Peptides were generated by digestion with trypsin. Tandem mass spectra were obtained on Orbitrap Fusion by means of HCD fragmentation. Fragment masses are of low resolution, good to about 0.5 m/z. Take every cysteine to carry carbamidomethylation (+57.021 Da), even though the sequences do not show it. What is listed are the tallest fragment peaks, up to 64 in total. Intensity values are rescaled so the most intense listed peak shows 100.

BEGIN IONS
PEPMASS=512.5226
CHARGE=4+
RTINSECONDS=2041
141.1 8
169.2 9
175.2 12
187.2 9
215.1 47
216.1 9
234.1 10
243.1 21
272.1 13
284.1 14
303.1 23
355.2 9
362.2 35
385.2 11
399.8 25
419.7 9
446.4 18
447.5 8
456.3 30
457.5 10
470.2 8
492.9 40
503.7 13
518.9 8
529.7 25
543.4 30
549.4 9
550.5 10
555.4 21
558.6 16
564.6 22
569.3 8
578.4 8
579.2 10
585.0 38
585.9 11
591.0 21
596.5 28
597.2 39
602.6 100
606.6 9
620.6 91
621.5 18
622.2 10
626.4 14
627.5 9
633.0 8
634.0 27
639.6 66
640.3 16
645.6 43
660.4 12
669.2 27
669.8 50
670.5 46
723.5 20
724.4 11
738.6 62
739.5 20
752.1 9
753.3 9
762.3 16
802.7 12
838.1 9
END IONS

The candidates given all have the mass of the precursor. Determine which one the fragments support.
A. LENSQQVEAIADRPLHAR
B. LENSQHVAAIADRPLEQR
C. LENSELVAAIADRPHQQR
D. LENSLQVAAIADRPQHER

Answer: B
Count of matched b and y ions: 8 for A, 19 for B, 9 for C and 9 for D.

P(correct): 0.99
Annotation:
y16^3: 602.6
y11^2: 620.6
y13^2: 738.6
y12^2: 669.8
a2: 215.1
y17^3: 645.6
y13^3 or y8^2: 492.9
y10^2: 585.0
y2: 303.1
b2: 243.1
y1: 175.2
y14^2: 802.7
b6^2: 355.2
y9^2: 549.4
b14^2: 752.1